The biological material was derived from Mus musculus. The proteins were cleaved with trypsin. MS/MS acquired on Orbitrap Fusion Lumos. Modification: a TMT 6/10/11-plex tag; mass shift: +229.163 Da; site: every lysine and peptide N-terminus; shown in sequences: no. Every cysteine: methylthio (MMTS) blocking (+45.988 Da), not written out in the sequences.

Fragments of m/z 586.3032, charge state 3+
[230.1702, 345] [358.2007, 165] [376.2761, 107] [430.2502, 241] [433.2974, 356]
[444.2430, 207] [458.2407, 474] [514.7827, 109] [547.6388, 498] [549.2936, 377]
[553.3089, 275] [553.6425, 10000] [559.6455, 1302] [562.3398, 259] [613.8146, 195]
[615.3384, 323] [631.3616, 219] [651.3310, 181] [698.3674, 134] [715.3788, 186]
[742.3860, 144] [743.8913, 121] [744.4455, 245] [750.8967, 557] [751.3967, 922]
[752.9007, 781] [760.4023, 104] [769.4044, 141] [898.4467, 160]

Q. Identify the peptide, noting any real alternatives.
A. AEERAELS[Phospho]EGK
Estimated confidence: 0.99

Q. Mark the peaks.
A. 230.1702 whole tag, 358.2007 b4++, 376.2761 y1, 430.2502 b2, 433.2974 y2, 458.2407 b6++, 514.7827 b7++, 549.2936 b8-H3PO4++, 553.6425 precursor-H3PO4+++, 562.3398 y3, 613.8146 b9-H3PO4++, 615.3384 y9-H3PO4++, 631.3616 y4-H3PO4, 698.3674 b4-NH3, 744.4455 y5-H3PO4, 769.4044 b5-NH3, 898.4467 b6-NH3

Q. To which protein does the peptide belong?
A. Tropomyosin alpha-1 chain (Tpm1, P58771), residues 179 to 189.

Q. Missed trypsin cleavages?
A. Number missed: 1, directly after R4.

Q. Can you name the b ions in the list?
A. b2, b4, b6 and b7.

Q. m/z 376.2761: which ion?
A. Assignment for m/z 376.2761: y1, i.e. the last residue (K), charge 1+.